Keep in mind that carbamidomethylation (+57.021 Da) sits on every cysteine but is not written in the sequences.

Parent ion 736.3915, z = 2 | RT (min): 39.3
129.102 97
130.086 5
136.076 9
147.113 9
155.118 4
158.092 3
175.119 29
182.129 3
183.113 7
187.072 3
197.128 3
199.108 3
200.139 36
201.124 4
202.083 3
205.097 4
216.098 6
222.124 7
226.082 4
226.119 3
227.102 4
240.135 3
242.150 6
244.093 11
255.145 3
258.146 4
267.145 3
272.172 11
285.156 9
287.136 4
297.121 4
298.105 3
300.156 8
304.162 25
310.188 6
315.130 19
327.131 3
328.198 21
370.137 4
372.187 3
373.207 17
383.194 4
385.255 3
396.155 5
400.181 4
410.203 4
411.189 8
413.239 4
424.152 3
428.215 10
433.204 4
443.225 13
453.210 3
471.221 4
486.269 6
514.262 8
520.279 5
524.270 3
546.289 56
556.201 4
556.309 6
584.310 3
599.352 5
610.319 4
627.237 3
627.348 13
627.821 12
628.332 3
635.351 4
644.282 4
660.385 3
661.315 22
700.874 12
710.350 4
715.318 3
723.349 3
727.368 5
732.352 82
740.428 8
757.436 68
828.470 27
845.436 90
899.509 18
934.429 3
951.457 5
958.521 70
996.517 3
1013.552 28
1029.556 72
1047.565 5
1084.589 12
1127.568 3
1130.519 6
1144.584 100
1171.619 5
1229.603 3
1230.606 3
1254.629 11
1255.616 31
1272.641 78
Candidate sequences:
#1 AKQDALIADLEER (99%)
Modified residues: none; Chemical formula: C62H106N18O23; Monoisotopic mass: 1470.7678 Da; Mass error: +0.4 ppm; Intensity explained: 64%; Backbone bonds with an ion: 12 of 12; Order not shown by the fragments: none
Annotation: y(1)-17 at 158.092 | y(1) at 175.119 | b(2)-18 at 182.129 | b(2)-17 at 183.113 | internal DA at 187.072 | b(2) at 200.139 | internal QD-28 at 216.098 | internal QD at 244.093 | y(2)-17 at 287.136 | internal DAL at 300.156 | y(2) at 304.162 | b(3)-18 at 310.188 | internal QDA at 315.130 | b(3) at 328.198 | internal KQD at 372.187 | internal DALI at 413.239 | internal QDAL at 428.215 | y(3) at 433.204 | b(4) at 443.225 | a(5) at 486.269 | b(5) at 514.262 | y(4) at 546.289 | a(6) at 599.352 | b(6)-17 at 610.319 | b(6) at 627.348 | y(11)-18^2 at 627.821 | y(5) at 661.315 | y(12)^2 at 700.874 | y(6) at 732.352 | b(7) at 740.428 | y(7) at 845.436 | y(8) at 958.521 | y(9) at 1029.556 | y(10)-17 at 1127.568 | y(10) at 1144.584 | y(11)-18 at 1254.629 | y(11)-17 at 1255.616 | y(11) at 1272.641

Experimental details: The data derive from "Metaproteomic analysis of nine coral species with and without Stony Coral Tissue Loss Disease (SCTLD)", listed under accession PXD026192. Experimental condition: organism: Meandrina meandrites; material: coral nubbin (tissue with skeleton). Enzyme: trypsin. These spectra were measured on Orbitrap Fusion Lumos.